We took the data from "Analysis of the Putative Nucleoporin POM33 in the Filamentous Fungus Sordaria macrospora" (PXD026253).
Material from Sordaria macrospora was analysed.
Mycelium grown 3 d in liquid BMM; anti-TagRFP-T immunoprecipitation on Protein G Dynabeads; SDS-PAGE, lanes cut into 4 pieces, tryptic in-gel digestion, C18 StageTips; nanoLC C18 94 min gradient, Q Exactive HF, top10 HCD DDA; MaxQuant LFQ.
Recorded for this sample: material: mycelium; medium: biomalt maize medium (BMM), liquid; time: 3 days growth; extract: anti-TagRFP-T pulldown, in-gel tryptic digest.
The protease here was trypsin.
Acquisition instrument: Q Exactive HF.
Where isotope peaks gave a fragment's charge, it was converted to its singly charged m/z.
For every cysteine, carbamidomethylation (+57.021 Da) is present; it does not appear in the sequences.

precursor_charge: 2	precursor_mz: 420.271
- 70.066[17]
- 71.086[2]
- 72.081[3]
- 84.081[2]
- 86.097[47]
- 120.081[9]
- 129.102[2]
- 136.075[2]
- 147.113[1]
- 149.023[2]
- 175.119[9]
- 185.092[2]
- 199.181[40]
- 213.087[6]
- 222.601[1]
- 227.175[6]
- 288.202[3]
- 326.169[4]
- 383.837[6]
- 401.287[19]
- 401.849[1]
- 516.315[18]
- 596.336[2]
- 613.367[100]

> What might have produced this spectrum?
LIPDILR, probability 0.99

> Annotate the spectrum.
613.367	y(5)
86.097	imm(L/I)
199.181	a(2)
401.287	y(3)
516.315	y(4)
70.066	imm(P)
175.119	y(1)
227.175	b(2)
213.087	internal-PD
326.169	internal-IPD
288.202	y(2)
185.092	internal-PD-CO
596.336	y(5)-NH3